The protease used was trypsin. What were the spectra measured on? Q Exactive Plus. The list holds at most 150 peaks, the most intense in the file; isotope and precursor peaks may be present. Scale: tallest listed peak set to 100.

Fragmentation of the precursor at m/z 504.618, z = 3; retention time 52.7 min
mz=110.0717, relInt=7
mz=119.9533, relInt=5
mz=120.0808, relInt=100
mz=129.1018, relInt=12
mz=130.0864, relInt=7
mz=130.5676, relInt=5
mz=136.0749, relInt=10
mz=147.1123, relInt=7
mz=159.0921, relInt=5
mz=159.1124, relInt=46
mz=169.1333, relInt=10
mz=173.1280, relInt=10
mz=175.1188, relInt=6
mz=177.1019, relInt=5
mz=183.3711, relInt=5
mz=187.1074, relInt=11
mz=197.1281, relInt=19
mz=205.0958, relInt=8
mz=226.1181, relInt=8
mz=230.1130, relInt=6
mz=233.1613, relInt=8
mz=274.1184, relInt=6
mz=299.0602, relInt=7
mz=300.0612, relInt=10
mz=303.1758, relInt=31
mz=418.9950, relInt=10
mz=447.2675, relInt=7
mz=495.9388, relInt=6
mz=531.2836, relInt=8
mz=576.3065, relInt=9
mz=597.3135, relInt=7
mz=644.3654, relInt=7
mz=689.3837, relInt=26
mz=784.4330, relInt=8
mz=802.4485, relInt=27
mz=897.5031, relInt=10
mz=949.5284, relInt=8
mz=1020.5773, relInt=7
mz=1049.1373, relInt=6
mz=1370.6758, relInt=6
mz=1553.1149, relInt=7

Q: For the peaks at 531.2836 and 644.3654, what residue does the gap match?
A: Gap 113.0818: leucine or isoleucine (L/I), residue mass 113.0841.

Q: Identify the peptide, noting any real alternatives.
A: SVVDPVLGTLLDQR
Confidence: high, 99%

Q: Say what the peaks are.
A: 159.1124 -> a(2), 175.1188 -> y(1), 187.1074 -> b(2), 303.1758 -> y(2), 531.2836 -> y(4), 597.3135 -> b(6), 644.3654 -> y(5), 784.4330 -> y(7)-H2O, 802.4485 -> y(7), 897.5031 -> y(8)-H2O

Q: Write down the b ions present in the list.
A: b2 and b6.